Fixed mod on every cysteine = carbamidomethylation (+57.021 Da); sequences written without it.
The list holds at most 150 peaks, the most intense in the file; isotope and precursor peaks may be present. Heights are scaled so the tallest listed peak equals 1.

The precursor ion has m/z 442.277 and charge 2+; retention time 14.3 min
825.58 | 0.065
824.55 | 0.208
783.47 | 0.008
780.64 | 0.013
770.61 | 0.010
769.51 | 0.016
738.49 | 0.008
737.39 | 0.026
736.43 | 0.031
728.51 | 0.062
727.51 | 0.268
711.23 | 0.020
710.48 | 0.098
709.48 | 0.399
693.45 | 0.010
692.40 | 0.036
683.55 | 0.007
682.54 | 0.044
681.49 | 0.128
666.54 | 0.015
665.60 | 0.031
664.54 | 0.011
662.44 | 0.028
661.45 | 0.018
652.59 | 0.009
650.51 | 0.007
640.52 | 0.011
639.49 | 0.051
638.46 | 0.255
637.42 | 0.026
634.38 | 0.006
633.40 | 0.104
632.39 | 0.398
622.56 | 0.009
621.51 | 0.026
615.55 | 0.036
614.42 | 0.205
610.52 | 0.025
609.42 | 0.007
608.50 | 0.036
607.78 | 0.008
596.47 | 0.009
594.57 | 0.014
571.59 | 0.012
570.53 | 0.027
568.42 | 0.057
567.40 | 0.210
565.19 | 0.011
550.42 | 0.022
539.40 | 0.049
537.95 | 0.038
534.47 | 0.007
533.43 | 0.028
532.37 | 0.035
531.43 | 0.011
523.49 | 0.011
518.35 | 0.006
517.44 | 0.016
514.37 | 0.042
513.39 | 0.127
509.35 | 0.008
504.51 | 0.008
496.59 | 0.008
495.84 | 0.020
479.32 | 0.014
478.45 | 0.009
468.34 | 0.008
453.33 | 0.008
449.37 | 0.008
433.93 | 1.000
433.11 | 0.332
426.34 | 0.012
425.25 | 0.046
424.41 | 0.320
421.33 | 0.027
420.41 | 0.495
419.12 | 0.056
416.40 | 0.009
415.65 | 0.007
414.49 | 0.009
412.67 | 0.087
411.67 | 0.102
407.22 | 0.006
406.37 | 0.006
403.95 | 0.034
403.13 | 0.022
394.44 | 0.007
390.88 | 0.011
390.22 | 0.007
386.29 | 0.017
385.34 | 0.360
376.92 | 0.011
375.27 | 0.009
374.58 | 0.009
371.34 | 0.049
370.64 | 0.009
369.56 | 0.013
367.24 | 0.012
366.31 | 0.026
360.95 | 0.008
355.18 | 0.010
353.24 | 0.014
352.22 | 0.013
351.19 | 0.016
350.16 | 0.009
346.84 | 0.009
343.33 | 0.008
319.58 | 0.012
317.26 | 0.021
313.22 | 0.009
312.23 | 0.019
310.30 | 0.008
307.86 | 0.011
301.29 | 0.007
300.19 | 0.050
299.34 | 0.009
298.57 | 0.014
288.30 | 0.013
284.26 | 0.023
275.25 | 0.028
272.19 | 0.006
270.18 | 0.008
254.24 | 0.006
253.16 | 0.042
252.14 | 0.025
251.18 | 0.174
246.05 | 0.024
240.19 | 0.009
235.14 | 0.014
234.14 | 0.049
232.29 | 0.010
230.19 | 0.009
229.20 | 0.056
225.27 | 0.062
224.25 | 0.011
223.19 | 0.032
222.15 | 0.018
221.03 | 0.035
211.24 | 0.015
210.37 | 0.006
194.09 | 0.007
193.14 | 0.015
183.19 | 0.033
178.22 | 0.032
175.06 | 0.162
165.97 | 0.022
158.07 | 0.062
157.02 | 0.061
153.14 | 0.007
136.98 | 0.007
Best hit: RLTPVAAR [secure, 99%]
Modifications: none; Elemental formula: C38H70N14O10; Calculated monoisotopic mass: 882.5399 Da; Share of listed intensity explained: 34%; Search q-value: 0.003; Protein match: Phosphoglycerate kinase (pgk, P40924); Species: Bacillus subtilis; Observed mass: 882.539 Da; Cleavage: one end was not made by the enzyme; Order not shown by the fragments: P4-V5
Annotated peaks: y1 (175.06); y2-NH3 (229.20); b2-NH3 (253.16); y3-NH3 (300.19); y3 (317.26); b3 (371.34); p-H2O++ (433.11); y5 (513.39); y5 M+1 (514.37); a5 (539.40); b5-NH3 (550.42); b5 (567.40); b5 M+1 (568.42); y6 (614.42); y6 M+1 (615.55); b6-NH3 (621.51); b6-NH3 M+1 (622.56); b6 (638.46); b6 M+1 (639.49); a7 (681.49); b7-NH3 (692.40); b7-NH3 M+1 (693.45); b7 (709.48); y7 (727.51); y7 M+1 (728.51)

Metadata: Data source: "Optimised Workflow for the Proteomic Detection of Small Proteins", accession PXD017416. Species: Bacillus subtilis subsp. subtilis str. 168. Experimental condition: strain: 168 trp+; material: cells; extract: trypsin digest; method: LTQ Orbitrap Elite, CID. Protein digestion was performed with trypsin. How were the ions fragmented? By CID. Fragments were measured at unit resolution, so match them within 0.5 m/z.